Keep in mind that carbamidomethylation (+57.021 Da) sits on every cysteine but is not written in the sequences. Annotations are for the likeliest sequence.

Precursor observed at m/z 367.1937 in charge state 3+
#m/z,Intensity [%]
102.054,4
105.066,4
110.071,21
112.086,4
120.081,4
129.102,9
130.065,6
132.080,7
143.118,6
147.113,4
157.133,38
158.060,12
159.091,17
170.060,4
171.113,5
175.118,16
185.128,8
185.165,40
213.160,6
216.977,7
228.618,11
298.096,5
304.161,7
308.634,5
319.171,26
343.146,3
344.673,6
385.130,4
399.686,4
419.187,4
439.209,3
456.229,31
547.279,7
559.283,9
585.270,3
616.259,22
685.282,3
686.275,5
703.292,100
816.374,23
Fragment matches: 175.118 y1 +R; 319.171 y3 +GS; 456.229 y4 +H; 228.618 y4++; 616.259 y5 +C; 308.634 y5++; 703.292 y6 +S; 816.374 y7 +L; 213.160 b2 +LV; 685.282 y6-H2O; 343.146 y6-H2O++; 399.686 y7-H2O++; 185.165 a2; 143.118 int VA-CO; 157.133 int AL-CO; 171.113 int VA; 185.128 int AL; 298.096 int CH; 385.130 int SCH; 110.071 imm. H; 112.086 imm. R-NH3
Proposed peptides:
1) LVALSCHGSR (high, 99%)
Calculated mass: 1098.5604 Da | Precursor error: -1.0 ppm | Intensity explained: 76% | Bond coverage: 7 of 9 | Measured neutral mass: 1098.559 Da

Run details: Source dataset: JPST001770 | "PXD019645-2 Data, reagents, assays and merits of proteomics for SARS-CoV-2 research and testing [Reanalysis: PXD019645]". Digestion was done with trypsin. Instrument for these spectra: Orbitrap Fusion Lumos.